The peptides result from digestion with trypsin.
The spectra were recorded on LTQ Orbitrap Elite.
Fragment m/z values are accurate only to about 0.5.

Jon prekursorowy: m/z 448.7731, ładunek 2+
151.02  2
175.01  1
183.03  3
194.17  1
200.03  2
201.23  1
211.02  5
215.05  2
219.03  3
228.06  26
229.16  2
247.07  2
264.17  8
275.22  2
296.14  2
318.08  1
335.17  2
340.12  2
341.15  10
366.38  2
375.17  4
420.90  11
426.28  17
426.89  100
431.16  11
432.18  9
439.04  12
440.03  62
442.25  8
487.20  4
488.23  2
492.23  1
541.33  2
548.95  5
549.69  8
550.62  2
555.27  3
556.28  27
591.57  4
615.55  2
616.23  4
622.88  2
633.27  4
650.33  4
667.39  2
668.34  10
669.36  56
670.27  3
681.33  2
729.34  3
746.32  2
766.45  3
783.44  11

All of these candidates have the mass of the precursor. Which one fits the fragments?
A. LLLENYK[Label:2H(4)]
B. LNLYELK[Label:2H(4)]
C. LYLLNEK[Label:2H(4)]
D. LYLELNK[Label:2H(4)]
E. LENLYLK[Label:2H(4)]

B: LNLYELK[Label:2H(4)]. Matched b and y ions: 5 for A, 10 for B, 3 for C, 3 for D and 6 for E.

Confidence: confident
Fragment ions:
y1: 151.02
y2: 264.17
y4: 556.28
y5: 669.36
y5^2: 335.17
y6: 783.44
b2: 228.06
b3: 341.15
b5: 633.27
y3-H2O: 375.17
y6-NH3: 766.45
b2-NH3: 211.02
b4-NH3: 487.20
b5-NH3: 616.23
b6-NH3: 729.34
prec-H2O^2: 440.03
b4-NH3 M+1: 488.23
y5 M+1: 670.27